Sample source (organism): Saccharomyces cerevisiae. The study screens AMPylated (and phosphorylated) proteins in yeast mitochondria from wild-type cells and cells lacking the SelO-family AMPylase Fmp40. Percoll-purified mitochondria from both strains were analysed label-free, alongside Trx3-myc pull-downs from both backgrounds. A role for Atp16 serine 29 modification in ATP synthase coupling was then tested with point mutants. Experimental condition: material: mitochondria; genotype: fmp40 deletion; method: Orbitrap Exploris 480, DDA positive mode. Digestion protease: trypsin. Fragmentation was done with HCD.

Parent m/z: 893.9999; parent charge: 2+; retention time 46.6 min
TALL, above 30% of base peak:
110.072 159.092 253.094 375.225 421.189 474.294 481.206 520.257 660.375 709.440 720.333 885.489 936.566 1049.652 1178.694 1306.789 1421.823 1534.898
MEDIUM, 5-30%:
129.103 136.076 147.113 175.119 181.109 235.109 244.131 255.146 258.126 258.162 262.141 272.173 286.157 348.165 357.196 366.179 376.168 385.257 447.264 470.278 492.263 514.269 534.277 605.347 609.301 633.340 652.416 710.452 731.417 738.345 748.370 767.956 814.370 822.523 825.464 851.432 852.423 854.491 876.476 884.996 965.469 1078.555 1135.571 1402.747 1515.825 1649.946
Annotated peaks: {"y1 +R": 175.119, "y2 +P": 272.173, "y3 +L": 385.257, "y6 +PGI": 652.416, "y7 +G": 709.440, "y8 +L": 822.523, "y9 +N": 936.566, "y10 +I": 1049.652, "y11 +E": 1178.694, "y12 +K": 1306.789, "y13 +D": 1421.823, "y14 +L": 1534.898, "y14++": 767.956, "y15++ +D": 825.464, "b2 +HD": 253.094, "b3 +L": 366.179, "b4 +D": 481.206, "b5 +K": 609.301, "b6 +E": 738.345, "b7 +I": 851.432, "b8 +N": 965.469, "b9 +L": 1078.555, "b10 +G": 1135.571, "b13 +PGI": 1402.747, "b14 +L": 1515.825, "y2-NH3": 255.146, "b3-H2O": 348.165, "b6-H2O": 720.333, "precursor-H2O++": 884.996, "precursor-NH3++": 885.489, "int(DK)": 244.131, "imm(H)": 110.072}
Call: HDLDKEINLGPGILPR, probability 99%
Mods: none
Elemental formula: C79H131N23O24
Calculated monoisotopic mass: 1785.9737 Da
Precursor error: +6.4 ppm
Matched intensity: 61%
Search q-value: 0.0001
Protein: 2-oxoglutarate dehydrogenase, mitochondrial (KGD1, P20967)
Protein positions: 171-186
Taxon: Saccharomyces cerevisiae
Order not fixed by the main ion series: P11-I13